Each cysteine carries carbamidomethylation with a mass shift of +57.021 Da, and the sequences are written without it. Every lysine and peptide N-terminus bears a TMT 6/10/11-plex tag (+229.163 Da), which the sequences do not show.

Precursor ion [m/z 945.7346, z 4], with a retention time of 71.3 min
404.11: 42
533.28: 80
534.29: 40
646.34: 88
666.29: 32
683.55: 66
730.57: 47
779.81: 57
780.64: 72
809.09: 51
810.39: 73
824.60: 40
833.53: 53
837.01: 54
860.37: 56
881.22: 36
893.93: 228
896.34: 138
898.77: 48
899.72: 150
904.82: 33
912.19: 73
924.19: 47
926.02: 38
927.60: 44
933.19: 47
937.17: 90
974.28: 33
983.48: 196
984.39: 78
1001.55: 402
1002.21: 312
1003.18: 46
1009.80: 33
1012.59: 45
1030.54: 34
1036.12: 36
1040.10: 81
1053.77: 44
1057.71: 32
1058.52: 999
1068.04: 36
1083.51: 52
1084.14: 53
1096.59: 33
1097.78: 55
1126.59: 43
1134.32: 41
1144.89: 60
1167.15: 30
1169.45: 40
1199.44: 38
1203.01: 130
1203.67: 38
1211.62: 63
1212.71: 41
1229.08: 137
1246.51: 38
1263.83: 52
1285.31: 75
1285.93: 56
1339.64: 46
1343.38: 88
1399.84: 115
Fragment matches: {"y4": 533.28, "y5 +I": 646.34, "y7 +SY": 896.34, "y8 +S": 983.48, "y9 +I": 1096.59, "y10 +D": 1211.62, "b13²⁺": 893.93, "b14²⁺ +S": 937.17, "b15²⁺ +E": 1001.55, "b16²⁺ +L": 1058.52, "b19²⁺ +PDE": 1229.08, "b20²⁺ +I": 1285.31, "y8 M+1": 984.39, "y10 M+1": 1212.71}
Plausible peptides: {"ILNDVQDRFEVNISELPDEIDISSYIEQTR": 0.99}
Mods: only the fixed ones
Formula: C162[13C]4H264N41[15N]O58
Calculated mass: 3778.9104 Da
Error: -0.3 ppm
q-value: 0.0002
Protein: Spliceosome RNA helicase DDX39B (DDX39B, Q13838)
Protein's organism: Homo sapiens
Order not fixed by the main ion series: I1-I13, P17-E19, S24-Y25, E27-R30

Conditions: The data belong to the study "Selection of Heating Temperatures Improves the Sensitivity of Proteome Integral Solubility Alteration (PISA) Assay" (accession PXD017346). Sample origin: Homo sapiens. Sample conditions: material: cell line lysate. The peptides come from proteins digested with trypsin. The fragmentation method was CID, and the measurements were made on Orbitrap Fusion. Fragment m/z values are accurate only to about 0.5.